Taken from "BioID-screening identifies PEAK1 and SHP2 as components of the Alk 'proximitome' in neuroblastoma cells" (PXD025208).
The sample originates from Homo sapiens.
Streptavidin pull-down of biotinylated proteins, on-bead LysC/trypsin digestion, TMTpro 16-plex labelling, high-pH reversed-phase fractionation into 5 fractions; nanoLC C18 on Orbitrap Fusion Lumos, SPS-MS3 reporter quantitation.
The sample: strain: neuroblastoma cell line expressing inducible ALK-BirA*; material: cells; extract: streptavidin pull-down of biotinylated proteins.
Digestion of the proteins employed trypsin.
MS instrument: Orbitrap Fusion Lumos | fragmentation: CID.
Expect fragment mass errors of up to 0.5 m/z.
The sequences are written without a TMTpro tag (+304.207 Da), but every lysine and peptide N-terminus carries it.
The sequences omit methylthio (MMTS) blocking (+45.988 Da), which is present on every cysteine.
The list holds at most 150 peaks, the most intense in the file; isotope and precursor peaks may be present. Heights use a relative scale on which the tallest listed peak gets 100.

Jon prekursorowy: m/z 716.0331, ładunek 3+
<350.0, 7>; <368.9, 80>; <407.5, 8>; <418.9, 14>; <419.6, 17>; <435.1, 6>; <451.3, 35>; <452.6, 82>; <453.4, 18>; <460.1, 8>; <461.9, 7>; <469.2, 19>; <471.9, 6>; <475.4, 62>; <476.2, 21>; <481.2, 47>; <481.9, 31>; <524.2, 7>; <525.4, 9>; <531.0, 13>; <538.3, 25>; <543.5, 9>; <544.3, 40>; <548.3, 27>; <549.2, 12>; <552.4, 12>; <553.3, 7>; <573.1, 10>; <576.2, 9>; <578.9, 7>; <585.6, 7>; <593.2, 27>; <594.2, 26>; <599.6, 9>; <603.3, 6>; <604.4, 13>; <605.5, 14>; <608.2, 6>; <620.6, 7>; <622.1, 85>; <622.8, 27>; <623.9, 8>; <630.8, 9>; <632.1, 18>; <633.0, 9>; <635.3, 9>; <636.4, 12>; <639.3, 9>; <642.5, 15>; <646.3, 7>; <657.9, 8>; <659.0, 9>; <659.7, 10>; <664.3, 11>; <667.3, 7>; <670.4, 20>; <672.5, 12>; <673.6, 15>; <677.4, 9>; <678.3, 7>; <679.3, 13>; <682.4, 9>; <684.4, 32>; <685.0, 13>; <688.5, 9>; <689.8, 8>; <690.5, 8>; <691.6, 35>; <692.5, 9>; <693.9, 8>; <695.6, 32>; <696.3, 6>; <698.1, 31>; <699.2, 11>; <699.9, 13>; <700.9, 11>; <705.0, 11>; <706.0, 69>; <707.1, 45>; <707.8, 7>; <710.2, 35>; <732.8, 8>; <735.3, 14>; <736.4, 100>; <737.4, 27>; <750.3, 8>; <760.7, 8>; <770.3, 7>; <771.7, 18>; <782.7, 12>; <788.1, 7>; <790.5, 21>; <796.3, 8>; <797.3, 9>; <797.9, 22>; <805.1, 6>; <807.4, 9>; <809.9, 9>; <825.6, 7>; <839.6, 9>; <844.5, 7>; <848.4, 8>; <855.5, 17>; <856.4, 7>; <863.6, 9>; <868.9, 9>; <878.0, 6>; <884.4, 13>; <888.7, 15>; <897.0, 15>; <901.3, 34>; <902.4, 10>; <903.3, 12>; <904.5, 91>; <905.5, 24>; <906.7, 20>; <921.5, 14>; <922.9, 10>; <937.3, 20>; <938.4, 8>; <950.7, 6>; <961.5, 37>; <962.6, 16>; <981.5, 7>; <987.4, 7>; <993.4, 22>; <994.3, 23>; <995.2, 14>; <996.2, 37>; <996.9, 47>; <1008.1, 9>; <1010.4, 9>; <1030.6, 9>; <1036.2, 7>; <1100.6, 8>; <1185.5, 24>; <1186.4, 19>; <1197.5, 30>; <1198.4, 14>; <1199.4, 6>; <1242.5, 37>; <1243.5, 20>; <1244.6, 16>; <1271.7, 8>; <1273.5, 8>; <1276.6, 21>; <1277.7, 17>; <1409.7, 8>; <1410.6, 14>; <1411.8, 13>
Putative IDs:
1) M[Oxidation]ADEAVCVGPAPTSK: 99%
Modifications: oxidation on M1
Theoretical neutral mass: 2145.0765 Da
Precursor error: +0.4 ppm
Protein: Propionyl-CoA carboxylase alpha chain, mitochondrial (PCCA, P05165)
Protein positions: 105-119
Neutral mass: 2145.077 Da
Stretches of unproven order: M1-E4, A5-V6
Peak assignments:
ion	m/z
y1	451.3
y2	538.3
y3	639.3
y4	736.4
y4++	368.9
y5	807.4
y6	904.5
y7	961.5
y7++	481.2
y8++	531.0
y9++	605.5
y11++	690.5
b8	1185.5
b8++	593.2
b9	1242.5
b9++	622.1
b10++	670.4
b11	1410.6
b11++	706.0
b13++	805.1
p-H2O+++	710.2
y4 iso1	737.4
y6 iso1	905.5
y7 iso1	962.6
b8 iso1	1186.4
b9 iso1	1243.5
b11 iso1	1411.8